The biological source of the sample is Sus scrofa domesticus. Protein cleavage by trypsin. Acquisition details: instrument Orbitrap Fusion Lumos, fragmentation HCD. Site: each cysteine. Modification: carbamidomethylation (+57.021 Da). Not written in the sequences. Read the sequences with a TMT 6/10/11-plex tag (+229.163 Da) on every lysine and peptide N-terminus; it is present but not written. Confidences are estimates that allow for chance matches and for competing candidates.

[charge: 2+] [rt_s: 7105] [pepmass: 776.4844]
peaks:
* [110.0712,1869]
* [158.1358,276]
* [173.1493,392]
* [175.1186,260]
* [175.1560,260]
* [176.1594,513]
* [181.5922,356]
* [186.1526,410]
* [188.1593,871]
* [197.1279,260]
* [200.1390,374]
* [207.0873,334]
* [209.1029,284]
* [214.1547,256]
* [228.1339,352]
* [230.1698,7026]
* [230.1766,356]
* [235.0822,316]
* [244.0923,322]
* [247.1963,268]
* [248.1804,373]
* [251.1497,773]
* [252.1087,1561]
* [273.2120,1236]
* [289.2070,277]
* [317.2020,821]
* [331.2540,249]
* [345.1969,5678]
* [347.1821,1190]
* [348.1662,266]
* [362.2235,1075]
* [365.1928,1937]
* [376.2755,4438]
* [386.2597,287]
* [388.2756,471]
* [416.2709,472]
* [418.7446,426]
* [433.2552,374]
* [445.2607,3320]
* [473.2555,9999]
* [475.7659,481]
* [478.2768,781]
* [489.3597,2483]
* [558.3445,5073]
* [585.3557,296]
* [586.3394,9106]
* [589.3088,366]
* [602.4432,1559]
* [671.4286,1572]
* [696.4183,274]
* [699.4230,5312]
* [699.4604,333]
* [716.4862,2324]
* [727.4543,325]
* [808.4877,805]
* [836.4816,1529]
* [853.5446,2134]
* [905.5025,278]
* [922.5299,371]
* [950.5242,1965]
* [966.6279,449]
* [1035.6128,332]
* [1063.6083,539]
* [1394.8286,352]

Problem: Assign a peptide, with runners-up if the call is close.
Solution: DQLIHNLLK
Match confidence: 99%

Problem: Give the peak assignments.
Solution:
mz,ion
473.26,b2
586.34,b3
230.17,cleaved tag
345.20,b1
699.42,b4
558.34,a3
376.28,y1
445.26,a2
489.36,y2
716.49,y4
853.54,y5
950.52,b6
365.19,int. IHN
110.07,immonium H
671.43,a4
252.11,int. HN
602.44,y3
836.48,b5
317.20,a1
808.49,a5
478.28,int. LIHN
251.15,int. IH
1063.61,b7
475.77,b6^2
966.63,y6
418.74,b5^2
200.14,int. NL-CO
922.53,a6
228.13,int. NL
699.46,y4-NH3
1035.61,a7

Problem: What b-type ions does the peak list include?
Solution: b1, b2, b3, b4, b5, b6 and b7.

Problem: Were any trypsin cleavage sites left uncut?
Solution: None.

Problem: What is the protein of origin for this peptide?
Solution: L-lactate dehydrogenase A chain (LDHA, P00339), residues 6 to 14 (other genes whose proteins hold it: 2).

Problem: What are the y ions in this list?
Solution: y1, y2, y3, y4, y5 and y6.